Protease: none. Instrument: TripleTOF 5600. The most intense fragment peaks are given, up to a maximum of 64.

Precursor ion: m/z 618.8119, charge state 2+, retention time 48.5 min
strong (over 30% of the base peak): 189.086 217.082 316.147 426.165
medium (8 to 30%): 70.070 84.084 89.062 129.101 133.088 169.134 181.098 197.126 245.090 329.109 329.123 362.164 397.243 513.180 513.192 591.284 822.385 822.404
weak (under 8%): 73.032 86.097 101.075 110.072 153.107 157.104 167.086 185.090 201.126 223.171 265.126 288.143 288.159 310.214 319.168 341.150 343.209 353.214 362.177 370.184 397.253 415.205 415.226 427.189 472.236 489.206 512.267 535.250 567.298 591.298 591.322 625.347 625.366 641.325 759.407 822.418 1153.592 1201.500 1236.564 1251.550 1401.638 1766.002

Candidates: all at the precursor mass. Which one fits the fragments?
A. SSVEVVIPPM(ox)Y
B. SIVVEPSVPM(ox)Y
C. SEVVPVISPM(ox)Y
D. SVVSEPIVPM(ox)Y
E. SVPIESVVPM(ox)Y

C

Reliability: 0.99
Fragment annotation:
217.08: b2
316.15: b3
426.17: y3
189.09: a2
513.19: y4
197.13: int(VP)
329.12: y2
397.24: int(PVIS)
822.40: y7
169.13: int(VP-CO)
288.16: a3
185.09: int(SP)
86.10: immonium L/I
641.33: int(PVISPM(ox))
512.27: b5
415.23: b4